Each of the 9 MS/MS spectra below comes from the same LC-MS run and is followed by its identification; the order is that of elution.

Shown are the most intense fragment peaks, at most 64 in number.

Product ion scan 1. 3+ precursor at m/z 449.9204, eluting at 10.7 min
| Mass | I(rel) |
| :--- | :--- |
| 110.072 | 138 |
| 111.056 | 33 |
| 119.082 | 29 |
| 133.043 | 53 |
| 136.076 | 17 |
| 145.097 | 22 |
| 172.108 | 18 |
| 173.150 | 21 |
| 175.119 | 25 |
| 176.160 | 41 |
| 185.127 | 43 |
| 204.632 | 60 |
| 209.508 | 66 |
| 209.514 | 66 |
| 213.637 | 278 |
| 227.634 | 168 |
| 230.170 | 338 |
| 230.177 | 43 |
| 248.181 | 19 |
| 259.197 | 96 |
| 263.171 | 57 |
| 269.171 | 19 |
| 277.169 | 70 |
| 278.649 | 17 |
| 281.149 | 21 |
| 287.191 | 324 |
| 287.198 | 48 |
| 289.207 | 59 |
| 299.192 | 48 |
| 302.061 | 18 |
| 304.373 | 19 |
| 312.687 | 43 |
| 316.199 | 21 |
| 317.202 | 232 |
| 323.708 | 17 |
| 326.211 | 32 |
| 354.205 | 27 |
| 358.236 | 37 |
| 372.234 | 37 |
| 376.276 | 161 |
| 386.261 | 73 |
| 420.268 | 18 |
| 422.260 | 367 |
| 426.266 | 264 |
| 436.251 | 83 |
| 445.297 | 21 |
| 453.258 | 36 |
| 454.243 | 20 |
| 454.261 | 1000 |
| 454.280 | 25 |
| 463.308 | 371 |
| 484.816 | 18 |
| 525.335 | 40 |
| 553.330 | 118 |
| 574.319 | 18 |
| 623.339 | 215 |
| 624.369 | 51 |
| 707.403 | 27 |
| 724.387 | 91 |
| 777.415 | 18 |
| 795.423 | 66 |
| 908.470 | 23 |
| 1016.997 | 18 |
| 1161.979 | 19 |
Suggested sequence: (+229.16)-SHVATC(+57.02)SK(+229.16) - very strong, 99%
Explained intensity: 62%
Protein match: E3 ubiquitin-protein ligase RNF114 (RNF114, Q9Y508)
Precursor neutral mass: 1346.739 Da
Explained peaks: imm H at 110.07; imm C(cam) at 133.04; b2++ at 227.63; whole tag at 230.17; b3++ at 277.17; a1+ at 289.21; b4++ at 312.69; b1+ at 317.20; b5-H2O++ at 354.21; y1+ at 376.28; a2+ at 426.27; b2-H2O+ at 436.25; y2-H2O+ at 445.30; b2+ at 454.26; y2+ at 463.31; a3+ at 525.34; b3+ at 553.33; y3+ at 623.34; b4+ at 624.37; b5-H2O+ at 707.40; y4+ at 724.39; y5-H2O+ at 777.42; y5+ at 795.42

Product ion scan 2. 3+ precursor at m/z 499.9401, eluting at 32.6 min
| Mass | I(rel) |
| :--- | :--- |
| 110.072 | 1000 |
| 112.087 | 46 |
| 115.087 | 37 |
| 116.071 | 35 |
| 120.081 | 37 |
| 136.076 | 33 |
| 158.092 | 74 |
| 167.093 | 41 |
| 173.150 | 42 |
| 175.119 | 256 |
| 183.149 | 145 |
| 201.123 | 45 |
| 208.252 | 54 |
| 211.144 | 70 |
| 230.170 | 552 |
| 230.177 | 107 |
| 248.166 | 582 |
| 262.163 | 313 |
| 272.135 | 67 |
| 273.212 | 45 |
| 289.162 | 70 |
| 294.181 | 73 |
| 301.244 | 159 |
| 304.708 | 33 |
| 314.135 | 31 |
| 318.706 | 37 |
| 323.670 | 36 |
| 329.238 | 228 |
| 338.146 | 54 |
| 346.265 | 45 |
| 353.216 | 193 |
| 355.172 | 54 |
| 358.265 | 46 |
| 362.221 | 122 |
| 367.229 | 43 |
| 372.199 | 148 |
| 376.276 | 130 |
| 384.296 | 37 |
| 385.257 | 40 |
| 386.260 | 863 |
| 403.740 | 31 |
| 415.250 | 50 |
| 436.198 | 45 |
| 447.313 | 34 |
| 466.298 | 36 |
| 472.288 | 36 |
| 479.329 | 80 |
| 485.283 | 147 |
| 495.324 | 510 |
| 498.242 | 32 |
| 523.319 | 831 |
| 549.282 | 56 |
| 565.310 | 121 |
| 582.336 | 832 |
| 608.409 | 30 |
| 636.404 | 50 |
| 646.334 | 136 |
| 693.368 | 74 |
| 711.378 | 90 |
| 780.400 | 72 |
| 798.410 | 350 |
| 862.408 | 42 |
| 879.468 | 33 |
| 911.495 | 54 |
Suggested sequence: (+229.16)-VGHLSEPLM(+15.99)NR - very strong, 99%
Explained intensity: 78%
Protein match: FAST kinase domain-containing protein 4 (TBRG4, Q969Z0)
Precursor neutral mass: 1496.798 Da
Explained peaks: imm H at 110.07; imm R-NH3 at 112.09; y1-NH3+ at 158.09; y1+ at 175.12; int PL-CO at 183.15; int LS at 201.12; int PL at 211.14; whole tag at 230.17; b3++ at 262.16; y2-NH3+ at 272.14; y2+ at 289.16; a1+ at 301.24; int SEP at 314.14; b4++ at 318.71; y5++ at 323.67; b1+ at 329.24; b5-H2O++ at 353.22; a2+ at 358.27; b5++ at 362.22; y3-CH4SO+ at 372.20; b2+ at 386.26; y3+ at 436.20; y4-CH4SO+ at 485.28; a3+ at 495.32; b3+ at 523.32; y4+ at 549.28; y5-CH4SO+ at 582.34; a4+ at 608.41; b4+ at 636.40; y5+ at 646.33; y6-CH4SO+ at 711.38; y7-CH4SO+ at 798.41; y7+ at 862.41; y8-CH4SO+ at 911.50

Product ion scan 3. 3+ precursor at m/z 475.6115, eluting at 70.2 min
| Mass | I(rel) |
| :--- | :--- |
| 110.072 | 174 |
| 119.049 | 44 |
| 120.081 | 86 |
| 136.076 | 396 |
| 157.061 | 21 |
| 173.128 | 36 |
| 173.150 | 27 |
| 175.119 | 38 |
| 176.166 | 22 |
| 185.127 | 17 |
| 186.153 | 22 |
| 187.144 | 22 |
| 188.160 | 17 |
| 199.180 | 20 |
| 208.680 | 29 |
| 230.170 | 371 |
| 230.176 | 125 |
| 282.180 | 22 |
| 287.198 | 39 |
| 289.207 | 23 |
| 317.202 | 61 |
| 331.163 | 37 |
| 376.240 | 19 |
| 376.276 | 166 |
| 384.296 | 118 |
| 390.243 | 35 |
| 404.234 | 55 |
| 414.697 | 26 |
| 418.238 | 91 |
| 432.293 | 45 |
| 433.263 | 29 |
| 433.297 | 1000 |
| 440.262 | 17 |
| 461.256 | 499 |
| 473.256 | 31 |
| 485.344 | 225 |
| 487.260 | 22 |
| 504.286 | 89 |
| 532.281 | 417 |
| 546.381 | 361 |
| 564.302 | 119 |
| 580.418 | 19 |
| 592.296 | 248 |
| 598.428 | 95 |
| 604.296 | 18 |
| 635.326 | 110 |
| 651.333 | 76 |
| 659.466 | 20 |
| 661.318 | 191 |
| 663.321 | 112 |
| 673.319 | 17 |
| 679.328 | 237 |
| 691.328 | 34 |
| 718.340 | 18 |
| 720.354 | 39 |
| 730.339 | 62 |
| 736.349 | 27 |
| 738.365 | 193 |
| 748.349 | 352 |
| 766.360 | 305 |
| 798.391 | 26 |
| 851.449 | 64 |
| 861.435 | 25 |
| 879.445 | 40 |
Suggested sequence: (+229.16)-SSGMSSLLGK(+229.16) - very strong, 99%
Explained intensity: 61%
Protein match: Craniofacial development protein 1 (CFDP1, Q9UEE9)
Precursor neutral mass: 1423.813 Da
Explained peaks: whole tag at 230.17; a1+ at 289.21; b1+ at 317.20; a2+ at 376.24; y1+ at 376.28; b2+ at 404.23; a3+ at 433.26; y2+ at 433.30; b3+ at 461.26; y3+ at 546.38; a4+ at 564.30; b4+ at 592.30; a5+ at 651.33; y4+ at 659.47; b5-H2O+ at 661.32; b5+ at 679.33; a6+ at 738.37; b6-H2O+ at 748.35; b6+ at 766.36; a7+ at 851.45; b7-H2O+ at 861.44; b7+ at 879.45

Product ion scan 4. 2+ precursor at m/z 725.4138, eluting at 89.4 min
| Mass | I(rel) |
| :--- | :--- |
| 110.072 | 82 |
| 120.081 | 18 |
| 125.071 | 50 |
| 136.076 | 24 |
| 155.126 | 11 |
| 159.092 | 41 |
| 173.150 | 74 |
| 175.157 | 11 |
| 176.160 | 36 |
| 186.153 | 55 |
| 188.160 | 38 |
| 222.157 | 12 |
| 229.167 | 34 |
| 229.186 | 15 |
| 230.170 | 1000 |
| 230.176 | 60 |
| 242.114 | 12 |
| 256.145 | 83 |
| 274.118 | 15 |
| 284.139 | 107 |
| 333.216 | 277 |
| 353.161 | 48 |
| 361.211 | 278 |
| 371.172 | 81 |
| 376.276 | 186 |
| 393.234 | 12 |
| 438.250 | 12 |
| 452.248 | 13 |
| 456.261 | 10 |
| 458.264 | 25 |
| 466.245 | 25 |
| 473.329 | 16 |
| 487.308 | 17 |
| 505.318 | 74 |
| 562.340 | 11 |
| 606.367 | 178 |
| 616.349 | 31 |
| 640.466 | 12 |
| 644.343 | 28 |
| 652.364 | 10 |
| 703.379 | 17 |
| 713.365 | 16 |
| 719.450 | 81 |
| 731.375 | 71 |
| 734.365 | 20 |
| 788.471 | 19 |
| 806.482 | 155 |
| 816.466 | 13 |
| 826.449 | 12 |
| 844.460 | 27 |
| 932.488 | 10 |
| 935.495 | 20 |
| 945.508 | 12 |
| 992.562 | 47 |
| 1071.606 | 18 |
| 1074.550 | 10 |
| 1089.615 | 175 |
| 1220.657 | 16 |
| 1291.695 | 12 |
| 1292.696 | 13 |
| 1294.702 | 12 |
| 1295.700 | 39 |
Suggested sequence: (+229.16)-MPWSITEK(+229.16) - very strong, 99%
Explained intensity: 80%
Protein match: Exosome complex exonuclease RRP44 (DIS3, Q9Y2L1)
Precursor neutral mass: 1448.813 Da
Explained peaks: imm W at 159.09; whole tag at 230.17; int PW-CO at 256.15; int WS at 274.12; int PW at 284.14; a1+ at 333.22; int PWS-H2O at 353.16; b1+ at 361.21; int PWS at 371.17; y1+ at 376.28; b2+ at 458.26; y2-H2O+ at 487.31; y2+ at 505.32; y3+ at 606.37; a3+ at 616.35; b3+ at 644.34; a4+ at 703.38; b4-H2O+ at 713.37; y4+ at 719.45; b4+ at 731.38; y5-H2O+ at 788.47; y5+ at 806.48; a5+ at 816.47; b5-H2O+ at 826.45; b5+ at 844.46; b6+ at 945.51; y6+ at 992.56; y7-H2O+ at 1071.61; b7+ at 1074.55; y7+ at 1089.62

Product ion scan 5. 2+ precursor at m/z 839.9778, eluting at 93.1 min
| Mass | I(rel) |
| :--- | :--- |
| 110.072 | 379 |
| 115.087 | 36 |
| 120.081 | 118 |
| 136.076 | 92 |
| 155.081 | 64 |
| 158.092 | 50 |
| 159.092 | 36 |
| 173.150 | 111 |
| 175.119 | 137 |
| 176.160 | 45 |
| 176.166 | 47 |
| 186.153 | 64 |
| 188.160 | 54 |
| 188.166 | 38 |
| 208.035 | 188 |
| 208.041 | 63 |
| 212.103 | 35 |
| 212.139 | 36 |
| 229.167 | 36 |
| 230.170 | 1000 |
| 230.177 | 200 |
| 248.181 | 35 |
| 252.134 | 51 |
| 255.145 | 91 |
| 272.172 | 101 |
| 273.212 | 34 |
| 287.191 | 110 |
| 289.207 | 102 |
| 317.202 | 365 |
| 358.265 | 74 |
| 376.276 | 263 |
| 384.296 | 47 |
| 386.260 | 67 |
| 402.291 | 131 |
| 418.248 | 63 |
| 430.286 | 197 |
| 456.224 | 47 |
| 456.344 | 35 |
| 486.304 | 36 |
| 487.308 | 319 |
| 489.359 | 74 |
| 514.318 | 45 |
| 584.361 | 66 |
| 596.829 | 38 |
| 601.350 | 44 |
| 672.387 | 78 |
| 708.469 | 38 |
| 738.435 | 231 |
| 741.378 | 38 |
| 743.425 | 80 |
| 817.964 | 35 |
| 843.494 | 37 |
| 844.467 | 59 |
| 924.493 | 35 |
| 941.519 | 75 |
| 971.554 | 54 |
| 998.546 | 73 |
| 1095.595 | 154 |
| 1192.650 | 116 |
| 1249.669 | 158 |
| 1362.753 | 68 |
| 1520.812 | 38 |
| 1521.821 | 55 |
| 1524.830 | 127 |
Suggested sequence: (+229.16)-SLGPPGPPFNITPR - very strong, 99%
Explained intensity: 56%
Protein match: Myoferlin (MYOF, Q9NZM1)
Precursor neutral mass: 1677.941 Da
Explained peaks: imm F at 120.08; y1-NH3+ at 158.09; y1+ at 175.12; whole tag at 230.17; int GPP at 252.13; y2-NH3+ at 255.15; y2+ at 272.17; a1+ at 289.21; b1+ at 317.20; a2+ at 402.29; b2+ at 430.29; int PPFN at 456.22; y4+ at 486.30; b3+ at 487.31; b4+ at 584.36; y11++ at 596.83; b6+ at 738.44; y7+ at 844.47; y8-NH3+ at 924.49; y8+ at 941.52; y9+ at 998.55; y10+ at 1095.60; y11+ at 1192.65; y12+ at 1249.67; y13+ at 1362.75

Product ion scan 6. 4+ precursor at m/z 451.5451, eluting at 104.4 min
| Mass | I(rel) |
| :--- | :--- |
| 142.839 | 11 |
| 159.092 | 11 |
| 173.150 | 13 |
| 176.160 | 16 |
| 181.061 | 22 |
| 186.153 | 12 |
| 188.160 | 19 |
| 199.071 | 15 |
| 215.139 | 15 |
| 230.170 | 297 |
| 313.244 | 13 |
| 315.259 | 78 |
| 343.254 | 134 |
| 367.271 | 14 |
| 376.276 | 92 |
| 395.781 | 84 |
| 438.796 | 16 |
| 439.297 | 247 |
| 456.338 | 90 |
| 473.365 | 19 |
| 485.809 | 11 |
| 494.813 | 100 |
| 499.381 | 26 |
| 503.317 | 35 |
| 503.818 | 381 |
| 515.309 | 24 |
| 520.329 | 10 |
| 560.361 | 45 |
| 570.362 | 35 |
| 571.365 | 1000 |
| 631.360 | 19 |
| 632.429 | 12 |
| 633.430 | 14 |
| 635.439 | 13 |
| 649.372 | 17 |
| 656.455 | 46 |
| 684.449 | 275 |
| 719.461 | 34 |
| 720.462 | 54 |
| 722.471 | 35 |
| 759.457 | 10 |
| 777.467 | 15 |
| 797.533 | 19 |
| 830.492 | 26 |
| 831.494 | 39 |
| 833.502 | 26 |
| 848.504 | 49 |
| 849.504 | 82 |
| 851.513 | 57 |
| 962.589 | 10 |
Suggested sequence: (+229.16)-ILDLIESGK(+229.16)K(+229.16) - very strong, 99%
Explained intensity: 78%
Protein match: Aldehyde dehydrogenase 1A1 (ALDH1A1, P00352)
Precursor neutral mass: 1802.151 Da
Explained peaks: whole tag at 230.17; a1+ at 315.26; b1+ at 343.25; y2++ at 367.27; y1+ at 376.28; y3++ at 395.78; y4++ at 439.30; b2+ at 456.34; y5-H2O++ at 494.81; y5++ at 503.82; y6++ at 560.36; b3+ at 571.37; int ESGK(+229.16) at 631.36; a4+ at 656.46; b4+ at 684.45; b5+ at 797.53

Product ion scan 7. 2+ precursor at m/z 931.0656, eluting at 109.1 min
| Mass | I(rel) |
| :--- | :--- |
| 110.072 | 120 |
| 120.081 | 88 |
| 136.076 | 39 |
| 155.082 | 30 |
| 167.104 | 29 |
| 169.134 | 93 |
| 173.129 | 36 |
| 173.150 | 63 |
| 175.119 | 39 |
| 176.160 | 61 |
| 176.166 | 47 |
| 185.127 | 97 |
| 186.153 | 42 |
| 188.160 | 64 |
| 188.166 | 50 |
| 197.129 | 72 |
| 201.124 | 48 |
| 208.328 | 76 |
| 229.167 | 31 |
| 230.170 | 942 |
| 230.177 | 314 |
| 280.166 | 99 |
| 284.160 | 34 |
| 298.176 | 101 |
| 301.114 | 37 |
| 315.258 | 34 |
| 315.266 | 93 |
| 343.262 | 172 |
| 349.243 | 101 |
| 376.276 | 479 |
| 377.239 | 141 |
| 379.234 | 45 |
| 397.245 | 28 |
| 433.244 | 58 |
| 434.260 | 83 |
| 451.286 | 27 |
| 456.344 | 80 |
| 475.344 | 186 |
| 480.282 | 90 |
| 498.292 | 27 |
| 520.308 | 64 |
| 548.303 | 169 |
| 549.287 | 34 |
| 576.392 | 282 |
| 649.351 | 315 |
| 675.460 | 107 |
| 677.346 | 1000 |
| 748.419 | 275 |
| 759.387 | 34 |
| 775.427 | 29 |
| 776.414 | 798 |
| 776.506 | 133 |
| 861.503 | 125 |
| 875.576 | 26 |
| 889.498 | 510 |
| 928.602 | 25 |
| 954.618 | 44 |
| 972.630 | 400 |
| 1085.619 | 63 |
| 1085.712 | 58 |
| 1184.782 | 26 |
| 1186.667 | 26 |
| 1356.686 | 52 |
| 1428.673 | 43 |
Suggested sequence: (+229.16)-FGNEVIPVTVTVK(+229.16) - very strong, 99%
Explained intensity: 79%
Protein match: Acetyl-CoA acetyltransferase, mitochondrial (ACAT1, P24752)
Precursor neutral mass: 1860.117 Da
Explained peaks: imm F at 120.08; int PV-CO at 169.13; int VT-CO at 173.13; int PV at 197.13; int VT at 201.12; whole tag at 230.17; int PVT-H2O at 280.17; int PVT at 298.18; int GNE at 301.11; a1+ at 349.24; y1+ at 376.28; b1+ at 377.24; int PVTV at 397.25; b2+ at 434.26; y2+ at 475.34; int PVTVT at 498.29; a3+ at 520.31; b3+ at 548.30; y3+ at 576.39; a4+ at 649.35; y4+ at 675.46; b4+ at 677.35; a5+ at 748.42; b5-NH3+ at 759.39; b5+ at 776.41; y5+ at 776.51; a6+ at 861.50; y6+ at 875.58; b6+ at 889.50; y7-H2O+ at 954.62; y7+ at 972.63; b8+ at 1085.62; y8+ at 1085.71; y9+ at 1184.78; b9+ at 1186.67

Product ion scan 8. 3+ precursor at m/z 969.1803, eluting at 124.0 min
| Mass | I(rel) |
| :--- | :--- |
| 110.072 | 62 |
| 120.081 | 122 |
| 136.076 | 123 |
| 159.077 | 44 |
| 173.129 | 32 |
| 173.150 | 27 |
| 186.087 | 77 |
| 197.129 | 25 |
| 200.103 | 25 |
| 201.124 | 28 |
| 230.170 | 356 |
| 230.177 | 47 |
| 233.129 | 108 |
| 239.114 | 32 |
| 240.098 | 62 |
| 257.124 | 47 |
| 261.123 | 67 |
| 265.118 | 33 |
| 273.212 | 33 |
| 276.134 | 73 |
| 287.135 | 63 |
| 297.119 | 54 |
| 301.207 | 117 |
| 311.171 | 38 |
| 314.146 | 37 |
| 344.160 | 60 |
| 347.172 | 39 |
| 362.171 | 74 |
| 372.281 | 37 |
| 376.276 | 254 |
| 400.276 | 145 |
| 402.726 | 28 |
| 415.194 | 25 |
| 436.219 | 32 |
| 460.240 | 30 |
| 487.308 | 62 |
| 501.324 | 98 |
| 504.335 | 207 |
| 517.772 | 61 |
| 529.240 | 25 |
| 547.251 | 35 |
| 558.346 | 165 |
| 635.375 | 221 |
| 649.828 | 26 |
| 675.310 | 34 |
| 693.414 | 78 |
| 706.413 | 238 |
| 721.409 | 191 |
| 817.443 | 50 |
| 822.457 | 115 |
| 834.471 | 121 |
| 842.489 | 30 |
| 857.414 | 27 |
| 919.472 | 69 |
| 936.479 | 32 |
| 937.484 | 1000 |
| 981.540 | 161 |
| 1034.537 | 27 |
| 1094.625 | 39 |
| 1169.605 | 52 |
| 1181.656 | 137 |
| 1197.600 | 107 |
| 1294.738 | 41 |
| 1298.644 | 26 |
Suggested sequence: (+229.16)-AVTGYTDPYTGQQISLFQAMQK(+229.16) - very strong, 99%
Explained intensity: 89%
Protein match: Epiplakin (EPPK1, P58107)
Precursor neutral mass: 2904.519 Da
Explained peaks: imm F at 120.08; imm Y at 136.08; int TG at 159.08; int VT-CO at 173.13; int GQ at 186.09; int QA at 200.10; int VT at 201.12; whole tag at 230.17; int PY-CO at 233.13; int QQ at 257.12; int PY at 261.12; int YT at 265.12; a1+ at 273.21; int FQ at 276.13; int TGQ at 287.14; b1+ at 301.21; int GQQ at 314.15; int PYT-H2O at 344.16; int FQA at 347.17; int PYT at 362.17; a2+ at 372.28; y1+ at 376.28; b2+ at 400.28; int TGQQ at 415.19; y2-NH3+ at 487.31; b3+ at 501.32; y2+ at 504.34; int PYTGQ at 547.25; b4+ at 558.35; y3+ at 635.38; int PYTGQQ at 675.31; a5+ at 693.41; y4+ at 706.41; b5+ at 721.41; y5-NH3+ at 817.44; b6+ at 822.46; y5+ at 834.47; b7-H2O+ at 919.47; b7+ at 937.48; y6+ at 981.54; b8+ at 1034.54; y7+ at 1094.63; a9+ at 1169.61; y8+ at 1181.66; b9+ at 1197.60; y9+ at 1294.74; b10+ at 1298.64

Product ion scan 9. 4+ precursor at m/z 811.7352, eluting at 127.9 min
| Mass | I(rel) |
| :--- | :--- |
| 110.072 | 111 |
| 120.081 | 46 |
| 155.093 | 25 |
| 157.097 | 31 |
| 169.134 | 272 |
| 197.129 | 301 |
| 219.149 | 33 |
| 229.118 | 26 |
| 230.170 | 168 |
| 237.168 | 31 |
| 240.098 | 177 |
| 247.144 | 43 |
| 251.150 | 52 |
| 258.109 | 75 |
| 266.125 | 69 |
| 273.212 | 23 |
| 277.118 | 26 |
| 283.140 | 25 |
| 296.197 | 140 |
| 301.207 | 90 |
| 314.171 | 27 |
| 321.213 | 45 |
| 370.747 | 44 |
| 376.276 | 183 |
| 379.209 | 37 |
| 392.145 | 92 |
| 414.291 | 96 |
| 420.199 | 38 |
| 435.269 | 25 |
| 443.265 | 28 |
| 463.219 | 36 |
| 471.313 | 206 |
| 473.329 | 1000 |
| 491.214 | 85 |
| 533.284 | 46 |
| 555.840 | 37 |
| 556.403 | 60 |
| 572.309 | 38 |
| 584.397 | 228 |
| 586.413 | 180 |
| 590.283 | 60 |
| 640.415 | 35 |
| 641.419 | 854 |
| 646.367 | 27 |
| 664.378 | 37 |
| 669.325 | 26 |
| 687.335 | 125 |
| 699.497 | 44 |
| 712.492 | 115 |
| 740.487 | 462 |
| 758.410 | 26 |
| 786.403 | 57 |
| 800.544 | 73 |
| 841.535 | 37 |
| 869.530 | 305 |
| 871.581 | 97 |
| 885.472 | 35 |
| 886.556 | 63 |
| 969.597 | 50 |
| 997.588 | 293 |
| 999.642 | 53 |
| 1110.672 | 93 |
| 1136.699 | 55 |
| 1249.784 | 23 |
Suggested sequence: (+229.16)-ALGLGVEQLPVVFEDVVLHQATILPK(+229.16) - very strong, 99%
Explained intensity: 91%
Protein match: Fatty acid synthase (FASN, P49327)
Precursor neutral mass: 3242.912 Da
Explained peaks: imm H at 110.07; imm F at 120.08; int GV at 157.10; int PV-CO at 169.13; int PV at 197.13; int VF-CO at 219.15; int VE at 229.12; whole tag at 230.17; y2++ at 237.17; int EQ-H2O at 240.10; int VF at 247.14; int LH at 251.15; int EQ at 258.11; int HQ at 266.13; a1+ at 273.21; int FE at 277.12; int PVV at 296.20; b1+ at 301.21; int DVV at 314.17; y1+ at 376.28; int LHQ at 379.21; int FED at 392.15; b2+ at 414.29; int PVVF at 443.27; b3+ at 471.31; y2+ at 473.33; int VFED at 491.21; a4+ at 556.40; int PVVFE at 572.31; b4+ at 584.40; y3+ at 586.41; b5+ at 641.42; int PVVFED at 687.34; y4+ at 699.50; a6+ at 712.49; b6+ at 740.49; y5+ at 800.54; a7+ at 841.54; b7+ at 869.53; y6+ at 871.58; a8+ at 969.60; b8+ at 997.59; y7+ at 999.64; b9+ at 1110.67; y8+ at 1136.70; y9+ at 1249.78

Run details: Sample organism: Homo sapiens. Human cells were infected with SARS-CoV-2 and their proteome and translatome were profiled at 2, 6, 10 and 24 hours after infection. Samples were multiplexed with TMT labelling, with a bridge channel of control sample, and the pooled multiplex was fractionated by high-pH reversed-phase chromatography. The sample: run type: fraction series; material: cells; fraction: 7. Digest: trypsin. Setup: Q Exactive HF, HCD.